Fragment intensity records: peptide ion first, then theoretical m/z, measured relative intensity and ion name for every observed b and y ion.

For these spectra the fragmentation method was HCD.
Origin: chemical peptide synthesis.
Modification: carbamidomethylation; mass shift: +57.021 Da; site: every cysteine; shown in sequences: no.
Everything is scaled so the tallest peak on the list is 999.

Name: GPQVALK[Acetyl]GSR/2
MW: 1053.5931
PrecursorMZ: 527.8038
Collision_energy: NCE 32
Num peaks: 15
155.081 140 b2
175.119 40 y1
262.151 10 y2
283.140 240 b3
319.172 200 y3
382.208 100 b4
453.246 70 b5
489.278 220 y4
499.293 100 y9^2
566.330 40 b6
602.362 380 y5
673.399 999 y6
736.435 10 b7
772.468 689 y7
900.526 300 y8

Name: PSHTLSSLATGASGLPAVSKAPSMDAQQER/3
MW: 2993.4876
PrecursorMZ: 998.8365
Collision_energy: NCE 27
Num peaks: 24
423.199 100 b4
536.283 150 b5
566.756 100 y10^2
623.315 100 b6
631.316 250 y5
674.320 50 y12^2
774.904 100 b17^2
807.899 400 y15^2
823.431 100 b8
892.952 100 y17^2
894.468 250 b9
967.521 300 b21^2
1000.497 150 y20^2
1061.468 999 y9
1086.539 250 y22^2
1132.505 400 y10
1186.597 150 y24^2
1230.113 400 y25^2
1260.600 100 y11
1286.655 150 y26^2
1337.179 200 y27^2
1347.632 150 y12
1380.712 300 b15
1614.790 350 y15

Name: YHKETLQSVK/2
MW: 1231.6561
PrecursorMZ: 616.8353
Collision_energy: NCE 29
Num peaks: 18
147.113 180 y1
246.181 20 y2
301.130 999 b2
333.213 90 y3
429.224 80 b3
461.272 50 y4
466.774 30 y8^2
494.248 20 b8^2
535.304 549 y9^2
558.267 50 b4
574.356 20 y5
659.315 20 b5
675.404 110 y6
804.446 330 y7
900.457 30 b7
932.541 869 y8
987.489 20 b8
1086.558 20 b9

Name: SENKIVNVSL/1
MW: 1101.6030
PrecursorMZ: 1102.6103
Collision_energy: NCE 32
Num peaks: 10
217.082 170 b2
331.125 170 b3
459.220 420 b4
572.304 999 b5
671.372 699 b6
772.493 20 y7
785.415 190 b7
884.484 340 b8
886.536 20 y8
971.516 80 b9